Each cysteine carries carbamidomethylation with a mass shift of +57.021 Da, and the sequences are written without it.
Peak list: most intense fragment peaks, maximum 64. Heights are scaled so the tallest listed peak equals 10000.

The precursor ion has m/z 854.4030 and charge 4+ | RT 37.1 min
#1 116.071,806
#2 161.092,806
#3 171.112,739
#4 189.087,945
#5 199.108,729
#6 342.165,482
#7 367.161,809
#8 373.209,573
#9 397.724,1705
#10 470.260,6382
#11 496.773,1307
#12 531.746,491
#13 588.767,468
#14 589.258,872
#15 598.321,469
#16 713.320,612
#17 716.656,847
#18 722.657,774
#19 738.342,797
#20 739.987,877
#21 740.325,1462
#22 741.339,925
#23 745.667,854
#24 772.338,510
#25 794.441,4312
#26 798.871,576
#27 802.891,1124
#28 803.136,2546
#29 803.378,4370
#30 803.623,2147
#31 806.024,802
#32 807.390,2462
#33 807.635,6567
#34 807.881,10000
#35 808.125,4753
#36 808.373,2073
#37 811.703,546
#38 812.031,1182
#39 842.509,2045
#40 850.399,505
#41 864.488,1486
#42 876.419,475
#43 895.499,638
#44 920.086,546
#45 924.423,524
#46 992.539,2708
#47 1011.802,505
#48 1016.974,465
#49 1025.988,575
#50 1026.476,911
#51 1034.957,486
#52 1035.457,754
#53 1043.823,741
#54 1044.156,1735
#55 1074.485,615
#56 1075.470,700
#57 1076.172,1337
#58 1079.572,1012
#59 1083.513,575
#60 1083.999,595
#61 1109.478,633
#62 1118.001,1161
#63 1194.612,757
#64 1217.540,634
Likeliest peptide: STPPGDSSSLPSHNGLEKEDGQDSPTPVQPPEK
Assignment confidence: 0.90
Elemental formula: C143H224N40O57; Calculated mass: 3413.5859 Da; Error: -0.9 ppm; Backbone bonds with an ion: 13 of 32; Protein: Beta-taxilin (TXLNB, Q8N3L3); Residues: 15-47; Organism: Homo sapiens; Neutral mass: 3413.583 Da
Annotation: 373.209: y3, 470.260: y4, 598.321: y5, 794.441: y7, 397.724: y7++, 895.499: y8, 992.539: y9, 496.773: y9++, 1079.572: y10, 1194.612: y11, 876.419: y16++, 1025.988: y19++, 1043.823: y30+++, 1076.172: y31+++, 189.087: b2, 1026.476: b11, 803.378: y15-H2O++, 161.092: a2, 367.161: internal-PPGD, 1044.156: y30+++ 13C

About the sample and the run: Organism(s): Homo sapiens. The technique used to fragment the peptides was HCD.